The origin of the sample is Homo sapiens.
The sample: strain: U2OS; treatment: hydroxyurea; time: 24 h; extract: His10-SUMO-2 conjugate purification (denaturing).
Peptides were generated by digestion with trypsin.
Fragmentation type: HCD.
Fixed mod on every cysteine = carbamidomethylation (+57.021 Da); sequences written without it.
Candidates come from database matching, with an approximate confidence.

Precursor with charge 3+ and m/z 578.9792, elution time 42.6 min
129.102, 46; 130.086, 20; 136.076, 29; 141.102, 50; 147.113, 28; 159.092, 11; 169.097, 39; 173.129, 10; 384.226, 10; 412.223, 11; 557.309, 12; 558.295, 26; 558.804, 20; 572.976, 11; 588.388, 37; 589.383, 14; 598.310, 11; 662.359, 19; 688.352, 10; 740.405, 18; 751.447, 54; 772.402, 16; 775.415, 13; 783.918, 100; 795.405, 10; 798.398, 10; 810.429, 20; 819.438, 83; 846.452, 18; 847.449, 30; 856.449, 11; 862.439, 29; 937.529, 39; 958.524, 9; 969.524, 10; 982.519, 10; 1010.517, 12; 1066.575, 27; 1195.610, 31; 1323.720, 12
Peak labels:
147.113	y1
588.388	y5
751.447	y6
937.529	y7
1066.575	y8
1195.610	y9
598.310	y9++
1323.720	y10
662.359	y10++
740.405	y12++
783.918	y13++
819.438	y14++
169.097	b2
412.223	b5
798.398	b8
129.102	y1-H2O
130.086	y1-NH3
775.415	y13-NH3++
810.429	y14-H2O++
141.102	a2
384.226	a5
572.976	p-H2O+++
136.076	imm. Y
159.092	imm. W
Rank 1: PASGVKEEWYARITK - 99%
PTMs: none; Chemical formula: C79H123N21O23; Calculated mass: 1733.9101 Da; Precursor mass error: +3.3 ppm; Intensity explained: 75%; Backbone bonds with an ion: 10 of 14; Protein: General transcription factor II-I (GTF2I, P78347); Protein's organism: Homo sapiens; Measured neutral mass: 1733.916 Da; Stretches of unproven order: G4-V5, A11-T14